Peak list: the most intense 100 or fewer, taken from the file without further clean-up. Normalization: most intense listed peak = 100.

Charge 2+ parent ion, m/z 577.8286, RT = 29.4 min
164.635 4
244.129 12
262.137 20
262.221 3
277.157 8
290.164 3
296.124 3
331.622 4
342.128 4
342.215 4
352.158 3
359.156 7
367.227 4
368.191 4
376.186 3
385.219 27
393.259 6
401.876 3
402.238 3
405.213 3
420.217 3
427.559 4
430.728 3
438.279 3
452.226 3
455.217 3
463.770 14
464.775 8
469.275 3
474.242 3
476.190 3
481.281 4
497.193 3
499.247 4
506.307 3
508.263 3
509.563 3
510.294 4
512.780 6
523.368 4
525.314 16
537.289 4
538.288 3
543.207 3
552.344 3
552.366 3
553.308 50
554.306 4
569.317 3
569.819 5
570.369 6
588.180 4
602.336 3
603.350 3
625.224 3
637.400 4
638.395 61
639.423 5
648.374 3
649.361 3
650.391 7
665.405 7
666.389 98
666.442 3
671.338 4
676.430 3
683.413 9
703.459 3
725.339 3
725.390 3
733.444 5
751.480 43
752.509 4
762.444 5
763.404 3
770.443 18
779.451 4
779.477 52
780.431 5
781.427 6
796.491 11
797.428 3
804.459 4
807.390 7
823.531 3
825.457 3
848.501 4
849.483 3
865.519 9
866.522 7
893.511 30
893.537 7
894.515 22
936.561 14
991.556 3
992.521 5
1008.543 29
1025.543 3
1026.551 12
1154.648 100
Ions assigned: 1154.65 [p], 666.39 [b6], 638.40 [a6], 779.48 [b7], 553.31 [b5], 751.48 [a7], 893.51 [b8], 1008.54 [b9], 385.22 [b3], 894.52 [b8 iso1], 262.14 [y2], 770.44 [y7], 525.31 [a5], 463.77 [y8++], 244.13 [y2-H2O], 865.52 [a8], 277.16 [b5++], 359.16 [y3-NH3], 866.52 [a8 iso1], 512.78 [y9-NH3++], 762.44 [b7-NH3], 368.19 [b3-NH3], 569.32 [p-NH3++], 438.28 [internal-RPAL], 376.19 [y3], 602.34 [y5], 648.37 [b6-H2O], 649.36 [b6-NH3]
Sequence: LDRPALINDK
Assignment confidence: 0.50
Not ruled out: LDRPALLNDK (0.50)
Mass alone cannot separate the I and L versions.
Precursor neutral mass: 1153.643 Da

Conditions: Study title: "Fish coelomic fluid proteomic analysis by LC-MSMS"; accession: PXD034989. The peptides come from proteins digested with trypsin. The mass spectrometer was timsTOF Pro.